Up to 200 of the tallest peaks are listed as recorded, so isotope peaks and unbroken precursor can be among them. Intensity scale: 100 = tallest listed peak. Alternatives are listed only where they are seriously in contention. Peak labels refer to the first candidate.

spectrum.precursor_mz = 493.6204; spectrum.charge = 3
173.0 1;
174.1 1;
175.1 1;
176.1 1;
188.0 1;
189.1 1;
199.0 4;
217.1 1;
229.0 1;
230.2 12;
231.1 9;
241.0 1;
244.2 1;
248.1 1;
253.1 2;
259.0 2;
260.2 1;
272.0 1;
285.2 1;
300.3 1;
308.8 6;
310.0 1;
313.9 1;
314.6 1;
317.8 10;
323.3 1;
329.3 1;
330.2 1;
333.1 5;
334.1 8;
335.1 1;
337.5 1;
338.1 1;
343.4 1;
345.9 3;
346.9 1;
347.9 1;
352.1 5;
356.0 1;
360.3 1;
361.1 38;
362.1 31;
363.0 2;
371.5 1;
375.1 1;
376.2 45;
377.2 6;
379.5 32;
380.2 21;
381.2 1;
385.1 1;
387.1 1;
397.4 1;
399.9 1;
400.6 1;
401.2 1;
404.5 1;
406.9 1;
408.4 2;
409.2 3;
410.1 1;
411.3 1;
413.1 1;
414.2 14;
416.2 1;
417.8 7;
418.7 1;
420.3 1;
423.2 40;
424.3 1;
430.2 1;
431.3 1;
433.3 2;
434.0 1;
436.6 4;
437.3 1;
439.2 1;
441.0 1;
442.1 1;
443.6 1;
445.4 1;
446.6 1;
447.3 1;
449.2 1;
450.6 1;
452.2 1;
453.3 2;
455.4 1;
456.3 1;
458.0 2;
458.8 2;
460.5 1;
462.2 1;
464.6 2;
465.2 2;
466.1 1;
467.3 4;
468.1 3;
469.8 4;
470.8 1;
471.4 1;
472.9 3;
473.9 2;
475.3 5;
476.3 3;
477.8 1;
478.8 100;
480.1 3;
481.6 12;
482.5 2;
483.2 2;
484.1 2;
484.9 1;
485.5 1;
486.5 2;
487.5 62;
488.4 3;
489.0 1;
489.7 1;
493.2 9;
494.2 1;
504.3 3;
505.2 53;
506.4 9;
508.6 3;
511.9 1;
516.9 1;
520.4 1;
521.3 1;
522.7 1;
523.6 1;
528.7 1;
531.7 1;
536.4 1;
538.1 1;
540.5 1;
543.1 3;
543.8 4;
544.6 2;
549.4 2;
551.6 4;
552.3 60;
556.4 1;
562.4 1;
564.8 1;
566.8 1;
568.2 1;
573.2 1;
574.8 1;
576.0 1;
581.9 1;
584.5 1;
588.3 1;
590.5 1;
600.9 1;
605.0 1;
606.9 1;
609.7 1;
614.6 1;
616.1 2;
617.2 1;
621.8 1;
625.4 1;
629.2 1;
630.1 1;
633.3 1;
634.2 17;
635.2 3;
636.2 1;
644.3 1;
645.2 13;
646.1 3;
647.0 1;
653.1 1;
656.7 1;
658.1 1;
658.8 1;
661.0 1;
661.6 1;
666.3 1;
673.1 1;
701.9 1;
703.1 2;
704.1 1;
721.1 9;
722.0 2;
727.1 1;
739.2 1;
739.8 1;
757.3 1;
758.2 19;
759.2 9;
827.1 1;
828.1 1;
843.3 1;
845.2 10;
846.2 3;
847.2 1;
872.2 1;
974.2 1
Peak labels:
376.2	y(1)
505.2	y(2)
634.2	y(3)
317.8	y(3)++
721.1	y(4)
361.1	y(4)++
417.8	y(5)++
481.6	y(6)++
645.2	b(4)
758.2	b(5)
379.5	b(5)++
845.2	b(6)
423.2	b(6)++
552.3	b(8)++
414.2	b(6)-H2O++
478.8	b(7)-H2O++
377.2	y(1) isotope
506.4	y(2) isotope
635.2	y(3) isotope
646.1	b(4) isotope
722.0	y(4) isotope
759.2	b(5) isotope
846.2	b(6) isotope
Peptide: (tmt)-LSSQLSEEK(tmt) [0.99]
Elemental formula: C58[13C]8H113N13[15N]2O22 | Calculated monoisotopic mass: 1477.8394 Da | Error: +0.0 ppm | Share of listed intensity explained: 59% | Backbone bonds with an ion: 6 of 8 | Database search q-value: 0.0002

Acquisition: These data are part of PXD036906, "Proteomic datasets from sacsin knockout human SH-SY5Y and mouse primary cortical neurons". The sample under study is from Mus musculus. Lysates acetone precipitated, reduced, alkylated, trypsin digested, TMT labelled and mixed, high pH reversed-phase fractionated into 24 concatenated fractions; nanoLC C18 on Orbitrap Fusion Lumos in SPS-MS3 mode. The proteins were cleaved with trypsin. Frag. method: CID. Low-resolution MS/MS; allow 0.5 m/z on fragment masses.